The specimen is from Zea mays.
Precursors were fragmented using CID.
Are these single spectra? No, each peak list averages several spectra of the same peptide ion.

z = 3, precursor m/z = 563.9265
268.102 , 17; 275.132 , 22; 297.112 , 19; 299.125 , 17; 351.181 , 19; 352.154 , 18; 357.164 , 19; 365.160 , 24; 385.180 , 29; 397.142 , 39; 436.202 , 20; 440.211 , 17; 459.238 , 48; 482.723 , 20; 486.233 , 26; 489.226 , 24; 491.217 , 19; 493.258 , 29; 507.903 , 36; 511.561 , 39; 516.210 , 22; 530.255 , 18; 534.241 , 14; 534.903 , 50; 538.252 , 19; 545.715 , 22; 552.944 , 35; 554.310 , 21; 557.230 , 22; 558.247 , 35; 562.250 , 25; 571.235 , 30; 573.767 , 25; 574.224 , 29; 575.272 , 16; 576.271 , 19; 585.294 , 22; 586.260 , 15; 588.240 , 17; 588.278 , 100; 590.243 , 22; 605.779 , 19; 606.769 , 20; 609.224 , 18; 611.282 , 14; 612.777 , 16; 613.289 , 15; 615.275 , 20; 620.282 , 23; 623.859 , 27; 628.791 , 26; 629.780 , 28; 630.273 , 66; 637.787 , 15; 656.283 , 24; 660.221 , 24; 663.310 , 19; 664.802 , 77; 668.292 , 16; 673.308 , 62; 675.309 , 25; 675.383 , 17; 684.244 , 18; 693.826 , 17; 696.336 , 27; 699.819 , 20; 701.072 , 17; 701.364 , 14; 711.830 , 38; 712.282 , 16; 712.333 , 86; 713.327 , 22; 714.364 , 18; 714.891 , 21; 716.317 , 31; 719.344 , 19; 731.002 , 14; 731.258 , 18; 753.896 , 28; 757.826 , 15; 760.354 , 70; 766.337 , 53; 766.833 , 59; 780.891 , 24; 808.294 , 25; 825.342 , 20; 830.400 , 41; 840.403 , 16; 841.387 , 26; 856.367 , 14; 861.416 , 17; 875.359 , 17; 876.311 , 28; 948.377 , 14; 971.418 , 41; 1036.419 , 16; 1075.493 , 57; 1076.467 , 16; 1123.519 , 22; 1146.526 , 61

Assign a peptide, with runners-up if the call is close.
SAN(deam)AAQANMELEFHR
Confidence: 99%
Other possibilities: none in contention

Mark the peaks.
  351.181 y5²⁺
  385.180 internal-AQAN
  459.238 y3
  534.903 y14³⁺
  538.252 y8²⁺
  558.247 precursor-NH3³⁺
  571.235 y4-NH3
  573.767 y9²⁺
  588.278 y4
  615.275 b7
  628.791 y10-H2O²⁺
  637.787 y10²⁺
  664.802 y11-NH3²⁺
  673.308 y11²⁺
  699.819 y12-H2O²⁺
  701.364 y5
  712.282 b8-NH3
  757.826 y13-NH3²⁺
  766.337 y13²⁺
  766.833 y13²⁺+i
  830.400 y6
  1075.493 y8
  1146.526 y9